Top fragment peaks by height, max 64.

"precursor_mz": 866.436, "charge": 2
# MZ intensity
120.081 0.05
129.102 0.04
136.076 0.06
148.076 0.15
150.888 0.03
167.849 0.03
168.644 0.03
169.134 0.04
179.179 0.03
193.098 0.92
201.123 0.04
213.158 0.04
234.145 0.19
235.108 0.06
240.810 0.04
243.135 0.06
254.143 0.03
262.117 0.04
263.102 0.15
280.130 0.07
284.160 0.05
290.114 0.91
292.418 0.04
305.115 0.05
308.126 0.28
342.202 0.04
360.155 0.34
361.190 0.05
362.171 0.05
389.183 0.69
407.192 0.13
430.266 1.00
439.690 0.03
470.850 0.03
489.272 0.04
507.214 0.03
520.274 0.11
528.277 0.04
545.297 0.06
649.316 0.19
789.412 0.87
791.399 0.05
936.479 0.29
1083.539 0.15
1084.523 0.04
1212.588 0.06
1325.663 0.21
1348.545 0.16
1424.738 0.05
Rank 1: [Carbamidomethyl]-YSVLEFFPFDPVSK 0.75
Precursor neutral mass: 1730.857 Da
Identified fragments:
- y4, 430.266
- a1, 193.098
- b2-H2O, 290.114
- y7, 789.412
- b3-H2O, 389.183
- PFD internal, 360.155
- y8, 936.479
- b2, 308.126
- y11, 1325.663
- b5, 649.316
- y2, 234.145
- FD internal, 263.102
- y9, 1083.539
- b3, 407.192
- b4, 520.274
- a2, 280.130
- y10, 1212.588
- y5, 545.297
- FD-CO internal, 235.108
- LE internal, 243.135
- immonium Y, 136.076
- immonium F, 120.081
- PVS internal, 284.160
- y12, 1424.738
- VLE internal, 342.202
- VL internal, 213.158
- y1-H2O, 129.102
- VLEF internal, 489.272

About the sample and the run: Sample organism: Verticillium dahliae JR2. The study characterises the four velvet proteins of the plant-pathogenic fungus Verticillium dahliae (Vel1, Vel2, Vel3, Vos1) in development, secondary metabolism and tomato infection. For the proteomics part, GFP-tagged velvet proteins were affinity-purified from vegetative mycelium with GFP-Trap beads and compared with free GFP and wild-type controls to find interaction partners. The sample: strain: JR2; material: mycelium; medium: potato dextrose medium; time: 72 h growth; extract: GFP-Trap affinity pull-down. The proteins had been digested by trypsin. Instrument used: Q Exactive HF. Peaks come from MaxQuant's processed lists, in which most multiply charged fragments are given as 1+.